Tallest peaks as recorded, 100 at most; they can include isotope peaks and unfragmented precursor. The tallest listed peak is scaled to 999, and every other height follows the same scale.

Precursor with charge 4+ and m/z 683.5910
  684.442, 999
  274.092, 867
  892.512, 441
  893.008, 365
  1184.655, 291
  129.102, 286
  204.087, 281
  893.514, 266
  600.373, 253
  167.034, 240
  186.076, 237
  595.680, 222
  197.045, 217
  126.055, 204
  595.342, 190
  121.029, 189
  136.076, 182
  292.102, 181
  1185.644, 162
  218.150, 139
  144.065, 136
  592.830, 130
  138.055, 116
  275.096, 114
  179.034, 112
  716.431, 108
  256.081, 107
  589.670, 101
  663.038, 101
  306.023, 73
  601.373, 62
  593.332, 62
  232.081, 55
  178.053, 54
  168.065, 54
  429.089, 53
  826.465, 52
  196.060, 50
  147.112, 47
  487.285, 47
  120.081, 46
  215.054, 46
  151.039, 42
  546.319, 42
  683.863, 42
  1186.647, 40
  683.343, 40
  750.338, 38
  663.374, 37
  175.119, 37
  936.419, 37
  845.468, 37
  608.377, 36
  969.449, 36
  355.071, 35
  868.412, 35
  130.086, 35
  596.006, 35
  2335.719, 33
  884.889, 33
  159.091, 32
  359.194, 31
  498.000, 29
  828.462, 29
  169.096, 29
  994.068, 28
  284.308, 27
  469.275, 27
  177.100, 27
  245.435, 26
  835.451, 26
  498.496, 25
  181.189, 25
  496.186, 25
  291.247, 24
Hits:
  KSATVIPEIEGIKAEAK, carrying O-linked sugar of composition HexNAc1Hex1NeuAc2 (+947.323 Da) at an undetermined site (prob. 0.90)
Observed mass: 2730.335 Da
Annotated peaks: 129.102 is y1-H2O; 130.086 is y1-NH3; 138.055 is oxonium HexNAc fragment; 144.065 is oxonium HexNAc fragment; 147.112 is y1; 168.065 is oxonium HexNAc-2H2O; 186.076 is oxonium HexNAc-H2O; 204.087 is oxonium HexNAc; 218.150 is y2; 274.092 is oxonium NeuAc-H2O; 275.096 is oxonium NeuAc-H2O isotope; 292.102 is oxonium NeuAc; 359.194 is int(SATV); 469.275 is b5-H2O; 487.285 is b5; 546.319 is y5; 592.830 is y11++; 593.332 is y11++ isotope; 595.342 is Y0+++; 595.680 is Y0+++ isotope; 600.373 is b6; 601.373 is b6 isotope; 663.038 is Y1+++; 663.374 is Y1+++ isotope; 716.431 is y7; 826.465 is b8; 828.462 is y16++; 845.468 is y8; 892.512 is Y0++; 893.008 is Y0++ isotope; 893.514 is Y0++ 2nd isotope; 994.068 is Y1++; 1184.655 is y11

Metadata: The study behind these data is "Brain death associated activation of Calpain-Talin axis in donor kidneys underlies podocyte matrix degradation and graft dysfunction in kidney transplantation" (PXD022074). Derived from Homo sapiens. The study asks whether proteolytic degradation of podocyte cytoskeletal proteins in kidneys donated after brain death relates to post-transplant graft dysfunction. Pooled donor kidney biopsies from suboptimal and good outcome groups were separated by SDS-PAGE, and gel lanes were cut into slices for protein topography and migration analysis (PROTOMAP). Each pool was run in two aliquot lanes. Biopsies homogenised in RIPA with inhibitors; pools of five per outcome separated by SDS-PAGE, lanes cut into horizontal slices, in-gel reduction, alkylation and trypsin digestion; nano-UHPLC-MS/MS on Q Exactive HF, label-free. Sample details: run type: fraction series; material: kidney cortex biopsy, pooled; fraction: gel slice 01. The protein sample was treated with trypsin for digestion. The mass spectrometer used for acquisition was Q Exactive HF.